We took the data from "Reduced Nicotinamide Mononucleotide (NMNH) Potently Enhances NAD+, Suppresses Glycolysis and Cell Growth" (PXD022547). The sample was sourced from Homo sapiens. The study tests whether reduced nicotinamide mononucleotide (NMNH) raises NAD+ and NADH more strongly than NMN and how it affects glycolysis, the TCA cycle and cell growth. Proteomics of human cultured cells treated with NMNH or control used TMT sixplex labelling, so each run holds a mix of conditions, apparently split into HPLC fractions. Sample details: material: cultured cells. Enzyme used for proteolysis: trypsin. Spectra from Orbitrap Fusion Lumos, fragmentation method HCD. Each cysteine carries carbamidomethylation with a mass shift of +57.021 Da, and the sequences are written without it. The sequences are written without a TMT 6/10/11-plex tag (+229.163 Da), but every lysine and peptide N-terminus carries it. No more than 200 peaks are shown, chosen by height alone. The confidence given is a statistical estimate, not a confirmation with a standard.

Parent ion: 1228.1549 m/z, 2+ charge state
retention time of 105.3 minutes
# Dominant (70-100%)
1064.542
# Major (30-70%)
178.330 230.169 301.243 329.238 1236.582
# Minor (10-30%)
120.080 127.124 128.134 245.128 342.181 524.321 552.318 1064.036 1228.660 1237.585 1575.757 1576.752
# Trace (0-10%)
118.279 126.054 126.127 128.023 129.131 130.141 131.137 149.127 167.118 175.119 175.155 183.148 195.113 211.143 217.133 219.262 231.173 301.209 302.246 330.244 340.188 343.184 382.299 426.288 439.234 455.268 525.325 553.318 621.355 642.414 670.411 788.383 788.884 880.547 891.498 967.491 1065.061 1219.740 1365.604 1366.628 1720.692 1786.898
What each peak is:
175.119 y1
621.355 y4
1236.582 y9
1575.757 y12
788.383 y12++
1064.036 y17++
329.238 b1
426.288 b2
670.411 b4
880.547 b6
343.184 y2-H2O
301.243 a1
642.414 a4
340.188 internal PLE
342.181 internal PPF
439.234 internal PPFP
455.268 internal PFPL
552.318 internal PPFPL
120.080 Imm-F
230.169 cleaved tag
126.127 tag reporter
127.124 tag reporter
128.134 tag reporter
129.131 tag reporter
130.141 tag reporter
131.137 tag reporter
231.173 cleaved tag 13C
302.246 a1 13C
330.244 b1 13C
553.318 internal PPFPL 13C
788.884 y12++ 13C
1237.585 y9 13C
1576.752 y12 13C
Match: VPPFPLPLEPCTQEFLWR - 0.90
Modified residues: only the fixed ones; Chemical formula: C115[13C]4H176N25[15N]O28S; Precursor mass error: -0.8 ppm; Matched intensity: 61%; Precursor neutral mass: 2454.295 Da